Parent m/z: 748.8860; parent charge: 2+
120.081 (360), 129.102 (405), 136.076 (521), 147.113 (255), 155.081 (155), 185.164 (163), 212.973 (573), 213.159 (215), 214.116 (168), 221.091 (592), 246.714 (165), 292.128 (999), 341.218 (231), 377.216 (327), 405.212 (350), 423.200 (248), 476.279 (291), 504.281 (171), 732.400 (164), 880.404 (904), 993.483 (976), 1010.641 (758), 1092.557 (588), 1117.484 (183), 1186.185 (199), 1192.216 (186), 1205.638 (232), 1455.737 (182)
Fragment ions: 129.102 y1-H2O, 136.076 imm(Y), 147.113 y1, 185.164 internal LV-CO, 213.159 internal LV, 221.091 b2, 292.128 b3, 341.218 internal GALV, 377.216 a4, 405.212 b4, 504.281 b5, 880.404 y7, 993.483 y8, 1092.557 y9, 1205.638 y10
Interpretation: YGALVIC[+71.0371]ETSELK - 0.99
Mods: propionamide on C7
Molecular formula: C66H109N15O22S
Monoisotopic mass: 1495.7592 Da
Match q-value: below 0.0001
Organism: Bos taurus
Stretches of unproven order: Y1-G2, C7-L12

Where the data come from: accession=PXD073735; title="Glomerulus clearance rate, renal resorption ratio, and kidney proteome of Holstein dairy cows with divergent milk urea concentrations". The specimen is from Bos taurus. The sample: strain: German Holstein; material: kidney cortex and medulla; medium: total mixed ration, 15% crude protein. enzyme=trypsin. What were the spectra measured on? Q Exactive HF.